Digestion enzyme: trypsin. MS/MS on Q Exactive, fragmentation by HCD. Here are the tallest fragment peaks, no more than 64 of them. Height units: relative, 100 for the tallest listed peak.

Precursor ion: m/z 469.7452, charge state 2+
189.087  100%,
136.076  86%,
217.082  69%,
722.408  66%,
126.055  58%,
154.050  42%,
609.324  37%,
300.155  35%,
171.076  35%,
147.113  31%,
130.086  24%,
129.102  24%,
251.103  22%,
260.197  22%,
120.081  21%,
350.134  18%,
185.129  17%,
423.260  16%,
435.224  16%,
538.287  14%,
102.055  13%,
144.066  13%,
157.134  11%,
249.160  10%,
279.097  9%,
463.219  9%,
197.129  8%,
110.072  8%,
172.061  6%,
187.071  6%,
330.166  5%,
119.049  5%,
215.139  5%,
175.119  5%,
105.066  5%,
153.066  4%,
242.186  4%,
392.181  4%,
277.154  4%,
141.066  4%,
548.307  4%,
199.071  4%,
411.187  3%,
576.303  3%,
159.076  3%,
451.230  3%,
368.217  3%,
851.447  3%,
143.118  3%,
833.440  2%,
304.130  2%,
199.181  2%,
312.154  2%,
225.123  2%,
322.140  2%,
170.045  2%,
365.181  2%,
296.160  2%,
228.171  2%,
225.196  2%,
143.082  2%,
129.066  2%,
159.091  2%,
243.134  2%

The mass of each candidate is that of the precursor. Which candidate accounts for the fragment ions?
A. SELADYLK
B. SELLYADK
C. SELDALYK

A, that is, SELADYLK. Per candidate, the matched b and y ions number 9 for A, 6 for B and 7 for C.

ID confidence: 0.99
Fragment ions:
  147.113 y1
  260.197 y2
  423.260 y3
  538.287 y4
  609.324 y5
  722.408 y6
  851.447 y7
  217.082 b2
  330.166 b3
  129.102 y1-H2O
  130.086 y1-NH3
  242.186 y2-H2O
  296.160 y5-H2O++
  833.440 y7-H2O
  199.071 b2-H2O
  312.154 b3-H2O
  189.087 a2
  157.134 internal-LA-CO
  159.076 internal-AD-CO
  185.129 internal-LA
  187.071 internal-AD
  215.139 internal-EL-CO
  225.123 internal-EL-H2O
  243.134 internal-EL
  249.160 internal-YL-CO
  251.103 internal-DY-CO
  277.154 internal-YL
  279.097 internal-DY
  300.155 internal-LAD
  350.134 internal-ADY
  392.181 internal-DYL
  463.219 internal-LADY
  102.055 immonium E
  136.076 immonium Y